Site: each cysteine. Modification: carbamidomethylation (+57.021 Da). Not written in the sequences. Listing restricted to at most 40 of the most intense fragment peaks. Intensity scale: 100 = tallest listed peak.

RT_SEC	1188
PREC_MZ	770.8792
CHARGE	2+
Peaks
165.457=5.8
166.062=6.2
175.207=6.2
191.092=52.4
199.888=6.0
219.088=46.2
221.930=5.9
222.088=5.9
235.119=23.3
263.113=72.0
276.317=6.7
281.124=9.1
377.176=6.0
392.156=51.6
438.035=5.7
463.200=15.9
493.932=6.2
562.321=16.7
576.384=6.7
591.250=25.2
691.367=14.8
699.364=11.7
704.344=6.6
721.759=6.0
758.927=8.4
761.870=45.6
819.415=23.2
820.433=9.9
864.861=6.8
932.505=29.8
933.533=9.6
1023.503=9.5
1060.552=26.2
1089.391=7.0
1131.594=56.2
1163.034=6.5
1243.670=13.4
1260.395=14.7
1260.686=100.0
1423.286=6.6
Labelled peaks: 562.321 y4, 691.367 y5 +E, 819.415 y6 +Q, 932.505 y7 +I, 1060.552 y8 +Q, 1131.594 y9 +A, 699.364 y11++ +HE, 281.124 b2 +[+42.0106]-TH, 263.113 b2-H2O, 392.156 b3-H2O, 463.200 b4-H2O, 591.250 b5-H2O, 704.344 b6-H2O, 761.870 precursor-H2O++
Ranked matches:
  [+42.0106]-THEAQIQEMRQK (confidence 0.99)
Mods: acetylation on the N-terminus
Chemical formula: C63H105N21O22S
Calculated monoisotopic mass: 1539.7464 Da
Precursor mass error: -1.6 ppm
Share of listed intensity explained: 51%
Backbone bonds with an ion: 8 of 11
Protein match: Myosin-9 (MYH9, P35579)
Position in protein: 1182-1193
Species: Homo sapiens
Measured neutral mass: 1539.744 Da
Order taken from the database: M9-K12

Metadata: Origin (species): Homo sapiens. The digest was prepared with trypsin. Ion dissociation was performed by HCD.